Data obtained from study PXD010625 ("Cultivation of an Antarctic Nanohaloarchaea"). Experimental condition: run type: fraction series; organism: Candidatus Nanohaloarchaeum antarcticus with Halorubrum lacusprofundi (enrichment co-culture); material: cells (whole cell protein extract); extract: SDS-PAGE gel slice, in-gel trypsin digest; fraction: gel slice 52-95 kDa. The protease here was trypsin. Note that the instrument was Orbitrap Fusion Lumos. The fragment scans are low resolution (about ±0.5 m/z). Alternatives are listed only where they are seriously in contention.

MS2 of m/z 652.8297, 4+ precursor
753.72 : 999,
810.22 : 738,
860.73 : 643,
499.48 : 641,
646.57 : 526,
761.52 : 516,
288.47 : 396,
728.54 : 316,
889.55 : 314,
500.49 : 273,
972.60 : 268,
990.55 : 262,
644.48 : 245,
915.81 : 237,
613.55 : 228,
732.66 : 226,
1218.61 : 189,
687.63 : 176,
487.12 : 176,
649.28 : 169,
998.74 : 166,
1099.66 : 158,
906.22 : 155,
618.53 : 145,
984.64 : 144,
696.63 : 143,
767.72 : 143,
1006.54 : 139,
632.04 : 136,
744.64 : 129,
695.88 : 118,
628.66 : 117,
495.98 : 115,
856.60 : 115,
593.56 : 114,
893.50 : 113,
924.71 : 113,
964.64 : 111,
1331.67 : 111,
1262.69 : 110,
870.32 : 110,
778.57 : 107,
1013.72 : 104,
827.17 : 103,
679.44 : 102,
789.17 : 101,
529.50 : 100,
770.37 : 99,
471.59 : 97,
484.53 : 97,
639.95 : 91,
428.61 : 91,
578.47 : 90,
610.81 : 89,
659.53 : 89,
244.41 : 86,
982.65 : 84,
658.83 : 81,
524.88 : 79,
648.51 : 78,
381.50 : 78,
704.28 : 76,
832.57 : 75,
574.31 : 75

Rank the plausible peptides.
{"RIGTAFDQTIDQYDQKDLPDLR": "99%"}

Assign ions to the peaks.
y2 288.47, b7++ 381.50, b9++ 495.98, b5 499.48, y14+++ 574.31, y5 613.55, a6 618.53, y10++ 632.04, b6 646.57, precursor-H2O++++ 648.51, y11++ 695.88, y17+++ 704.28, y6 728.54, y12-H2O++ or b7-NH3 744.64, y12++ 753.72, b7 761.52, y13++ 810.22, y7 856.60, y14++ 860.73, b8 889.55, y15++ 924.71, b9-H2O 972.60, y8 984.64, b9 990.55, b17++ 998.74, y9 1099.66, b11 1218.61, y10 1262.69

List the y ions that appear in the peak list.
y2, y5, y6, y7, y8, y9, y10, y11, y12, y13, y14, y15 and y17.